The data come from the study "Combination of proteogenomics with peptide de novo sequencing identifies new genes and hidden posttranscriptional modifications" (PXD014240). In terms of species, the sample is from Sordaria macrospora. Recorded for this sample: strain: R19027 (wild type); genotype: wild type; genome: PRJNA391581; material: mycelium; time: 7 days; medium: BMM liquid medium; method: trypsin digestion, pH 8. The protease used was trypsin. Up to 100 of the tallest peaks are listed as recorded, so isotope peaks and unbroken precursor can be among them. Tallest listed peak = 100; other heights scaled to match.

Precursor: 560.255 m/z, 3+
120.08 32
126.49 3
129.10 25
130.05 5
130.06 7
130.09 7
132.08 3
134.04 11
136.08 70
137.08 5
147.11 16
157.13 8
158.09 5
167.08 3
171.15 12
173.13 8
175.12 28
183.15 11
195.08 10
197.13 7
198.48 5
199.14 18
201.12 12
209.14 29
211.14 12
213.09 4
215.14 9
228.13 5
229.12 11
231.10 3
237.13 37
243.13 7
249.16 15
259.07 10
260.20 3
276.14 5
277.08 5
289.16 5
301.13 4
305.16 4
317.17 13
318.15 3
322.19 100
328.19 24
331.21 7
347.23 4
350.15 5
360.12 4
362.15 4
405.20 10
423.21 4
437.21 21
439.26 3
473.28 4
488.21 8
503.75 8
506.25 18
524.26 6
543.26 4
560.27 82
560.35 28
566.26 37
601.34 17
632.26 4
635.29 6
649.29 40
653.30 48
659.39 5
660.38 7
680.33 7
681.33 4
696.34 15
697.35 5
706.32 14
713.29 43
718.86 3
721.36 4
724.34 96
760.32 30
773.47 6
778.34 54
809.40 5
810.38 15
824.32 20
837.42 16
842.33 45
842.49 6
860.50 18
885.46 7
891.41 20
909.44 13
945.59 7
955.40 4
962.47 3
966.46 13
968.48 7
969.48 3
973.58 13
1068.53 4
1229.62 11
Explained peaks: 175.12 = y1 +R; 322.19 = y2 +F; 437.21 = y3 +D; 566.26 = y4 +E; 713.29 = y5 +M(+15.99); 842.33 = y6 +E; 237.13 = b2 +HV; 423.21 = b3 +W; 524.26 = b4 +T; 653.30 = b5 +E; 724.34 = b6 +A; 837.42 = b7 +L; 966.46 = b8 +E; 158.09 = y1-NH3; 305.16 = y2-NH3; 649.29 = y5-CH4SO; 778.34 = y6-CH4SO; 824.32 = y6-H2O; 405.20 = b3-H2O; 506.25 = b4-H2O; 635.29 = b5-H2O; 318.15 = b5-H2O^2; 706.32 = b6-H2O; 209.14 = a2; 213.09 = internal TE-H2O; 215.14 = internal LE-CO; 231.10 = internal TE; 243.13 = internal LE; 259.07 = internal EM(+15.99)-H2O; 277.08 = internal EM(+15.99); 488.21 = internal WTEA; 120.08 = imm(F)
First choice: HVWTEALEM(+15.99)EDFR
Match confidence: 99%
Monoisotopic mass: 1677.7457 Da | Bonds covered: 11 of 12 | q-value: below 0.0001 | From protein: MPN domain-containing protein (SMACR_01502, A0A8S8ZL55) | Taxon: Sordaria macrospora | Observed mass: 1677.743 Da